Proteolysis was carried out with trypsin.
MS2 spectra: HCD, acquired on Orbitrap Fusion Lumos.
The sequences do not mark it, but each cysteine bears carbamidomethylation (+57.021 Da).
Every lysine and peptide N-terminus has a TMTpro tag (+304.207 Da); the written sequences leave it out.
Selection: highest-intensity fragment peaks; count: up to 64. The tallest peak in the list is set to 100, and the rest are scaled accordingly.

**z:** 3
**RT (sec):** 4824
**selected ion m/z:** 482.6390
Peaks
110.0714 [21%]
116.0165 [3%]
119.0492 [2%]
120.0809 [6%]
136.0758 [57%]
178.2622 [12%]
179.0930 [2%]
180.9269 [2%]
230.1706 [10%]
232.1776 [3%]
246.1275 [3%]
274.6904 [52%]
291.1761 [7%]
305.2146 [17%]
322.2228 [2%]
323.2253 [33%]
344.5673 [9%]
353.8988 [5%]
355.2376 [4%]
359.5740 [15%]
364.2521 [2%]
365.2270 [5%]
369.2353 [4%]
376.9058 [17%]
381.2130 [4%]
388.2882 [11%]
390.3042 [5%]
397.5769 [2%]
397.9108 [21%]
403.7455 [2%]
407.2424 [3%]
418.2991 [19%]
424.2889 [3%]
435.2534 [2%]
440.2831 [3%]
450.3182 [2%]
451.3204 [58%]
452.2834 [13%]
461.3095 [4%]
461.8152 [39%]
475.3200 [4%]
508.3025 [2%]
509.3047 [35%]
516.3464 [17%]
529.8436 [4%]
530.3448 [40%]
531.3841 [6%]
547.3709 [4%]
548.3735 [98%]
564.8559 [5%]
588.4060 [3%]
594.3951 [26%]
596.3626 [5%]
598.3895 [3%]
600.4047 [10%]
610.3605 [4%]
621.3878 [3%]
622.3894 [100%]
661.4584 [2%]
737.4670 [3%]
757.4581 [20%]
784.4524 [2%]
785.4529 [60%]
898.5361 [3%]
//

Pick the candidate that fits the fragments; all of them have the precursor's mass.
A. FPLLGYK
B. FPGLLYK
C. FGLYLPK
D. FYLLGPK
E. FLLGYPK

Result: C, FGLYLPK. Ion matches (b and y): 2 for A, 2 for B, 9 for C, 5 for D and 5 for E.

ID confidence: confident, 98%
Peaks accounted for: 120.0809 is F immonium, 136.0758 is Y immonium, 274.6904 is y2 2+, 305.2146 is intact tag, 424.2889 is a1, 451.3204 is y1, 452.2834 is b1, 509.3047 is b2, 548.3735 is y2, 594.3951 is a3, 622.3894 is b3, 661.4584 is y3, 757.4581 is a4, 785.4529 is b4, 898.5361 is b5